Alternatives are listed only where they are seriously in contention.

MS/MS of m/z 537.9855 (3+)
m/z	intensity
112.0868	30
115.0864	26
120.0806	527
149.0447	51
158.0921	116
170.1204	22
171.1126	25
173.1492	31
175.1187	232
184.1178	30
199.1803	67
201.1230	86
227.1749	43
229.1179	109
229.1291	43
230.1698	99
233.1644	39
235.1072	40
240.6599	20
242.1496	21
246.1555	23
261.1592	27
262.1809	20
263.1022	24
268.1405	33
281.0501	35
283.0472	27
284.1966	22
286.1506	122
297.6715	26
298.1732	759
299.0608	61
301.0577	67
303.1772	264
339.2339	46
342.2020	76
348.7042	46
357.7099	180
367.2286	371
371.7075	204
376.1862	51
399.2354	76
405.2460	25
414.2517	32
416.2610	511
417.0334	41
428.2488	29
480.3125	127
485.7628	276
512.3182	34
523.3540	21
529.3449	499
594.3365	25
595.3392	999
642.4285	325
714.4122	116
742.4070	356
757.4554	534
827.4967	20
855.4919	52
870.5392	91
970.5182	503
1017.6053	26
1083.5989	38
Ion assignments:
m/z 595.3392: b3
m/z 298.1732: b3^2
m/z 757.4554: y7
m/z 120.0806: imm F
m/z 416.2610: y4
m/z 970.5182: b6
m/z 529.3449: y5
m/z 367.2286: b1
m/z 742.4070: b4
m/z 642.4285: y6
m/z 485.7628: b6^2
m/z 303.1772: y3
m/z 175.1187: y1
m/z 371.7075: b4^2
m/z 480.3125: b2
m/z 286.1506: y3-17
m/z 158.0921: y1-17
m/z 714.4122: a4
m/z 229.1179: int. LD
m/z 230.1698: tag ion
m/z 870.5392: y8
m/z 201.1230: int. LD-28
m/z 399.2354: y4-17
m/z 342.2020: int. LDI
m/z 199.1803: int. IL-28
m/z 855.4919: b5
m/z 376.1862: int. LDF
m/z 339.2339: a1
m/z 229.1291: y2-17
m/z 227.1749: int. IL
m/z 235.1072: int. DF-28
m/z 233.1644: int. FL-28
m/z 1083.5989: b7
m/z 512.3182: y5-17
m/z 184.1178: b1^2
m/z 112.0868: imm R-17
m/z 428.2488: b5^2
m/z 261.1592: int. FL
m/z 1017.6053: y9
m/z 171.1126: int. LG
m/z 263.1022: int. DF
m/z 246.1555: y2
m/z 284.1966: int. LLG
m/z 242.1496: int. LGA
m/z 827.4967: a5
m/z 240.6599: b2^2
First choice: [+229.1629]-HLDFLDILLGAR
Estimated confidence: 99%
Other possibilities: n/a
Elemental formula: C72[13C]4H123N18[15N]O19
Calculated monoisotopic mass: 1610.9347 Da
Precursor mass error: -0.0 ppm
Intensity explained: 91%
Bond coverage: 11 of 11
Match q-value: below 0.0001
Source protein: Cytochrome P450 4B1 (Cyp4b1, Q64462)
Residues: 282-293
Organism: Mus musculus
Observed mass: 1610.935 Da

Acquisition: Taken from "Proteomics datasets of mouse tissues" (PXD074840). Sample from Mus musculus. The sample: strain: C57BL/6N; sex: male and female mixed in TMT set. Peptides were produced with trypsin as the protease. These are HCD spectra acquired on Orbitrap Exploris 240.